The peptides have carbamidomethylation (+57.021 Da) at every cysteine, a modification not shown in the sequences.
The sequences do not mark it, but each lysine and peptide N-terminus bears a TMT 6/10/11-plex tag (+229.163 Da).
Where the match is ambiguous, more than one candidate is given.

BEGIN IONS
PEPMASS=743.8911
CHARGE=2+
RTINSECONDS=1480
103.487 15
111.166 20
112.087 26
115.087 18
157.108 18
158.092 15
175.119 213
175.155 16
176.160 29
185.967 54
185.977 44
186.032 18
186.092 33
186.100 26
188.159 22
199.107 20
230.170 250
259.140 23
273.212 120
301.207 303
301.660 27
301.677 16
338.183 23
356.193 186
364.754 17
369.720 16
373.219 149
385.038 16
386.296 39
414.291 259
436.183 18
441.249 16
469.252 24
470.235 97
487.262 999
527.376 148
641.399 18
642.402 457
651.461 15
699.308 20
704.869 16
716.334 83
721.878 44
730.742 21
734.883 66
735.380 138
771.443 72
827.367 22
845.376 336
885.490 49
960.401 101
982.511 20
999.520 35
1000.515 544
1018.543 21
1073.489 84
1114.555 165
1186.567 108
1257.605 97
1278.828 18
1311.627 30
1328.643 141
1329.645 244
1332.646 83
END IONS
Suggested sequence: ALLDENDNPTR [99%]
Monoisotopic mass: 1485.7626 Da
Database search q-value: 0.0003
Residues whose order the peaks leave open: P9-T10
Peak annotations:
imm(R-17)	112.087
y1-18	157.108
y1-17	158.092
y1	175.119
internal PT	199.107
tag ion	230.170
y2-17	259.140
a1	273.212
b1	301.207
y3-17	356.193
y3	373.219
a2	386.296
b2	414.291
y4-18	469.252
y4-17	470.235
y4	487.262
b3	527.376
b4	642.402
y6-17	699.308
y6	716.334
prec-18^2+	734.883
prec-17^2+	735.380
b5	771.443
y7-18	827.367
y7	845.376
b6	885.490
y8	960.401
b7-18	982.511
b7	1000.515
y9	1073.489
b8	1114.555
y10	1186.567

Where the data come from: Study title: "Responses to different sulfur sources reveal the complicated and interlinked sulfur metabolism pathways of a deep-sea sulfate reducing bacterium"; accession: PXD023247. Derived from Oceanidesulfovibrio marinus. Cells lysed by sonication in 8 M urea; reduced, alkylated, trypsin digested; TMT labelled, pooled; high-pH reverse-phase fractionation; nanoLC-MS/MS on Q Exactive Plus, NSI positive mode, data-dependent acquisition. The sample: run type: fraction series; strain: CS1; material: cells. Protease for the digest: trypsin. Recorded with HCD fragmentation (instrument: Q Exactive Plus).